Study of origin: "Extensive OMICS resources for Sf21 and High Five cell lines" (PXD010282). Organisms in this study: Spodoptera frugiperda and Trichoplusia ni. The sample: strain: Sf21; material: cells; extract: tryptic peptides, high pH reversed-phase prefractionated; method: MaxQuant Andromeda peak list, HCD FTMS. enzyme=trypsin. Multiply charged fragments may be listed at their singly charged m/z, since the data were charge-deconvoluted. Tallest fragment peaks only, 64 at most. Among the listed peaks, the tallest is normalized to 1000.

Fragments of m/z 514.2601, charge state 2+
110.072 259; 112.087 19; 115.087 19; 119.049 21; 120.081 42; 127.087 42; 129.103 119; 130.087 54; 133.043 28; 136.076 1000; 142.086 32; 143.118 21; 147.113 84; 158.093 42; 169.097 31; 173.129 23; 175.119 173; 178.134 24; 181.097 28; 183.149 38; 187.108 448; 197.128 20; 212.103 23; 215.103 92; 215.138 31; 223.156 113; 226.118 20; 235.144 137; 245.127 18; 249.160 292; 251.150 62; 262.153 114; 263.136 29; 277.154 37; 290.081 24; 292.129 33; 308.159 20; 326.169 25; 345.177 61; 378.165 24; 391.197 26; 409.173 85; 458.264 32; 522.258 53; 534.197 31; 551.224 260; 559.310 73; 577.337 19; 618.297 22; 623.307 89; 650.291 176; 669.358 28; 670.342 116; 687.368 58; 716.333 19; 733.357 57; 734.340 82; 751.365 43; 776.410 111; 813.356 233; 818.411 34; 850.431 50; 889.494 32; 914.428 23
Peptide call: LYQTLM[Oxidation]DK, 0.99
Calculated monoisotopic mass: 1026.5056 Da; Precursor error: +0.1 ppm; Matched intensity: 42%; Bonds covered: 6 of 7; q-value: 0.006; Order taken from the database: M6-D7
Assignments:
110.072 259 none; 112.087 19 none; 115.087 19 none; 119.049 21 none; 120.081 42 none; 127.087 42 none; 129.103 119 y1-18; 130.087 54 y1-17; 133.043 28 none; 136.076 1000 immonium Y; 142.086 32 none; 143.118 21 none; 147.113 84 y1; 158.093 42 none; 169.097 31 none; 173.129 23 none; 175.119 173 none; 178.134 24 none; 181.097 28 none; 183.149 38 none; 187.108 448 none; 197.128 20 none; 212.103 23 none; 215.103 92 none; 215.138 31 none; 223.156 113 none; 226.118 20 none; 235.144 137 none; 245.127 18 none; 249.160 292 a2; 251.150 62 none; 262.153 114 none; 263.136 29 none; 277.154 37 b2; 290.081 24 none; 292.129 33 none; 308.159 20 none; 326.169 25 none; 345.177 61 y3-64; 378.165 24 none; 391.197 26 none; 409.173 85 y3; 458.264 32 y4-64; 522.258 53 y4; 534.197 31 none; 551.224 260 none; 559.310 73 y5-64; 577.337 19 none; 618.297 22 none; 623.307 89 y5; 650.291 176 none; 669.358 28 none; 670.342 116 none; 687.368 58 y6-64; 716.333 19 none; 733.357 57 y6-18; 734.340 82 y6-17; 751.365 43 y6; 776.410 111 none; 813.356 233 none; 818.411 34 none; 850.431 50 y7-64; 889.494 32 none; 914.428 23 y7